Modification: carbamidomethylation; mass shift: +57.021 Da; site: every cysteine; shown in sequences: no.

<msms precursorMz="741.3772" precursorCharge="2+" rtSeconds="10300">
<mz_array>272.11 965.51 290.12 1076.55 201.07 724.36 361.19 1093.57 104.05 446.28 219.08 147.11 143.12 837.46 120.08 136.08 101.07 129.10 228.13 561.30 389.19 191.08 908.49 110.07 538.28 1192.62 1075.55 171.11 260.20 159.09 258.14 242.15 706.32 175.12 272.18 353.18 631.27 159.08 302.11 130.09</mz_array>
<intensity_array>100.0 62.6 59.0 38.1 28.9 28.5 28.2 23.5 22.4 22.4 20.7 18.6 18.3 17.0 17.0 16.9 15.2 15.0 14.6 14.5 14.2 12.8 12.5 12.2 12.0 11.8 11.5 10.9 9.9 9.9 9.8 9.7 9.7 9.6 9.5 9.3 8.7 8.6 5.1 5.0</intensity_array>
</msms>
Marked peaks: y(8) 965.51, y(9)-NH3 1076.55, b(2)-H2O 201.07, y(5) 724.36, a(4) 361.19, y(9) 1093.57, imm. M 104.05, y(3) 446.28, b(2) 219.08, y(1) 147.11, GI-CO internal 143.12, y(6) 837.46, imm. Y 136.08, imm. Q 101.07, y(1)-H2O 129.10, y(4) 561.30, b(4) 389.19, a(2) 191.08, y(7) 908.49, y(9)-H2O^2 538.28, y(9)-H2O 1075.55, GI internal 171.11, y(2) 260.20, imm. W 159.09, SGI internal 258.14, IQ internal 242.15, DW internal 302.11, y(1)-NH3 130.09
Potential peptides:
1) MSGIQGAIYDWIK, 99%
Modifications: none
Chemical formula: C68H104N16O19S
Calculated monoisotopic mass: 1480.7384 Da
Explained intensity: 66%
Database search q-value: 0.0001
Stretches of unproven order: M1-S2, G3-I4

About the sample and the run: Digestion protease: trypsin. The experiment used Q Exactive as its mass spectrometer.